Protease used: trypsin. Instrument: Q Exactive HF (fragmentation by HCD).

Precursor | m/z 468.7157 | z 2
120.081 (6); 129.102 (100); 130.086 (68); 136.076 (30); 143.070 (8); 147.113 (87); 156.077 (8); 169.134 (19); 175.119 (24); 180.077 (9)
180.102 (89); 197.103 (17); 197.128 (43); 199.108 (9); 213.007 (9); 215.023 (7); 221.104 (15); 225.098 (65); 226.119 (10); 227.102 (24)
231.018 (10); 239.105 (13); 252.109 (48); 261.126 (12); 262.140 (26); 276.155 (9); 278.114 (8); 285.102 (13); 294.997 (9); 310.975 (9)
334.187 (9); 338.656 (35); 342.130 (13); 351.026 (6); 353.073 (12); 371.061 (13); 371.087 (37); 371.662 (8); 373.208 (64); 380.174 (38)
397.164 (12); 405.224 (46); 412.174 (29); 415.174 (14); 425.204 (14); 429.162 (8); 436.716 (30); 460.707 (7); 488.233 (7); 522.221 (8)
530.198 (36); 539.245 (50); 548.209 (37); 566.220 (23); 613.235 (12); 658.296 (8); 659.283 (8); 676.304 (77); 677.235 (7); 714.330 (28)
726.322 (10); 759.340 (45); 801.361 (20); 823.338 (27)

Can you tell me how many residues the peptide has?
The peptide is 7 residues long.

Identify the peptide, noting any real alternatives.
IM[Oxidation]HNYDK (confidence 99%)

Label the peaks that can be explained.
129.102	y1-H2O
130.086	y1-NH3
136.076	immonium Y
147.113	y1
197.128	b2-CH4SO
261.126	b2
262.140	y2
334.187	b3-CH4SO
338.656	y5(2+)
380.174	b3-H2O
412.174	y6(2+)
415.174	internal-HNY
425.204	y3
436.716	parent-CH4SO(2+)
522.221	y4-NH3
530.198	internal-HNYD
539.245	y4
658.296	y5-H2O
659.283	y5-NH3
676.304	y5
726.322	b6-CH4SO
759.340	y6-CH4SO
823.338	y6
Looks chimeric with: HSPEDPEK, 2+, precursor 469.71. Ions: b2 225.098, y2 276.155, y3 373.208, y4 488.233, b5 566.220, y6 714.330, y7 801.361